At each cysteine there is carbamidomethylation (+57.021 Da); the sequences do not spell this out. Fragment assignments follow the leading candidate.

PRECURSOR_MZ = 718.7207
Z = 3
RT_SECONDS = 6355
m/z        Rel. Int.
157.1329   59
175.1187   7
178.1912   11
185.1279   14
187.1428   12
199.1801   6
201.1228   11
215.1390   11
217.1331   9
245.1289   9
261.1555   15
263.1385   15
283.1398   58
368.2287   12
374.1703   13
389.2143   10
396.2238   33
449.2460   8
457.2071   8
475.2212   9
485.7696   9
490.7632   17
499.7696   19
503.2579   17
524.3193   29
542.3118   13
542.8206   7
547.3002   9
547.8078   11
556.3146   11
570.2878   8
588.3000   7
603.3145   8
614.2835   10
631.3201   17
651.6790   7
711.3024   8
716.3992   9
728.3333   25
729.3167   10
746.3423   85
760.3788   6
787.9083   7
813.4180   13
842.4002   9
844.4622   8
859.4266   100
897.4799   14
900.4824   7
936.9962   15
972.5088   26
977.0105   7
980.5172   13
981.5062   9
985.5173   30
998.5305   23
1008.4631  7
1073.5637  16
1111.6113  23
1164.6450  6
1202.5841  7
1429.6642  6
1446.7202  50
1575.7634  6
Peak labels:
261.16,y3
389.21,y4
503.26,y5
631.32,y6
746.34,y7
859.43,y8
972.51,y9
1073.56,y10
1202.58,y11
1446.72,y13
787.91,y14(2+)
844.46,y15(2+)
937.00,y17(2+)
985.52,y18(2+)
185.13,b2
614.28,y6-17
728.33,y7-18
729.32,y7-17
842.40,y8-17
977.01,y18-17(2+)
449.25,b5-18
1164.65,b11-18
157.13,a2
187.14,int TL-28
215.14,int TL
217.13,int PF-28
245.13,int PF
283.14,int PGQ
374.17,int PFE
396.22,int LPGQ
475.22,int PFET
524.32,int PGQLK
588.30,int PFETL
First choice: ALPGQLKPFETLLS(fo)QNQGGK
Confidence: probable
Runners-up: none close
PTMs: formylation on S14; Monoisotopic mass: 2153.1481 Da; Error: -3.6 ppm; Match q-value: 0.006; Taxon: Homo sapiens; Order taken from the database: A1-L2, G4-Q5, P8-F9, G18-K20

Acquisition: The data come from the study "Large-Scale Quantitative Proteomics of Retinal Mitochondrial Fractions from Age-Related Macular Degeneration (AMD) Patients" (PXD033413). Sample source (organism): Homo sapiens. Sample details: material: retinal pigment epithelium, organelle-enriched fraction; clinical group: early AMD (Minnesota Grading System stage 2). Peptides were produced with trypsin as the protease. Instrument: Orbitrap Fusion Lumos.